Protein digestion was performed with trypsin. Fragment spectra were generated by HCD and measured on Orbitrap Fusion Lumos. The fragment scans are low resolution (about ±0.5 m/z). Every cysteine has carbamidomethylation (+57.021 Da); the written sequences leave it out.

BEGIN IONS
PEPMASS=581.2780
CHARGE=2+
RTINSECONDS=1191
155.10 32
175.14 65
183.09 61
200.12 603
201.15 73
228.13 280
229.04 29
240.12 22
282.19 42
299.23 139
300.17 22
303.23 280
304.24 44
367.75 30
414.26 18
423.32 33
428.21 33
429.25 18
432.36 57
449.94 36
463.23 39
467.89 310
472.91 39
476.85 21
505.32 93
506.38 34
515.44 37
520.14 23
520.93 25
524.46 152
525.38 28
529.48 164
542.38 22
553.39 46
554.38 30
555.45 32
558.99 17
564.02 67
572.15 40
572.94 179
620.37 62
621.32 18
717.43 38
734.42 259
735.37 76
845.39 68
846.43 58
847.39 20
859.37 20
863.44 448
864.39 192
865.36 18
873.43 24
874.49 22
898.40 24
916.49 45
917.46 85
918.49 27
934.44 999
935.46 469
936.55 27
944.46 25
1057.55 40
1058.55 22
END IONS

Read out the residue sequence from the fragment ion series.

Taking the precursor at m/z 581.2780 with its charge of 2+, we get a neutral mass of 1160.541 Da.

Beginning at water plus a proton (19.018), read the y ions from the C-terminus:
y1 175.14: +156.12 = R
y2 303.23: +128.09 = K/Q
y4 505.32: +202.09 = tentatively A + M, or D + S, or T + T, order unknown
y5 620.37: +115.05 = D
y6 734.42: +114.05 = N
y7 863.44: +129.02 = E
y8 934.44: +71.00 = A
From: last y ion; to: whole peptide (MH+); difference: 227.11 = tentatively A + R, or K/Q + V, or L/I + N, order unknown

Stepping through the b ions from the N-terminus, beginning from a proton (1.007):
b2 228.13: +227.12 = tentatively A + R, or K/Q + V, or L/I + N, order unknown
b3 299.23: +71.10 = A
b4 428.21: +128.98 = E
b5 542.38: +114.17 = N
b? 859.37: +316.99 = tentatively M + W, order unknown
Step from the final b ion to the whole peptide (MH+ - H2O): 284.17 = tentatively F + H, or H + M(+15.99), or K/Q + R, order unknown

Reading, N- to C-terminus: (227.12 Da)AEND(202.09 Da)(K/Q)R (unresolved stretches are given as masses).

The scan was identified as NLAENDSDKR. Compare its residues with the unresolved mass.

227.12: NL, 227.127 by calculation
202.09: SD, 202.059 by calculation
Peptide mass: 1160.542 Da (calculated).

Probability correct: 99%
Fragment assignments: 175.14 y1, 303.23 y2, 505.32 y4, 620.37 y5, 734.42 y6, 367.75 y6^2, 863.44 y7, 432.36 y7^2, 934.44 y8, 467.89 y8^2, 524.46 y9^2, 228.13 b2, 299.23 b3, 428.21 b4, 542.38 b5, 859.37 b8, 717.43 y6-NH3, 845.39 y7-H2O, 916.49 y8-H2O, 917.46 y8-NH3, 282.19 b3-NH3, 200.12 a2, 506.38 y4 13C, 621.32 y5 13C, 735.37 y6 13C, 864.39 y7 13C, 918.49 y8-NH3 13C, 935.46 y8 13C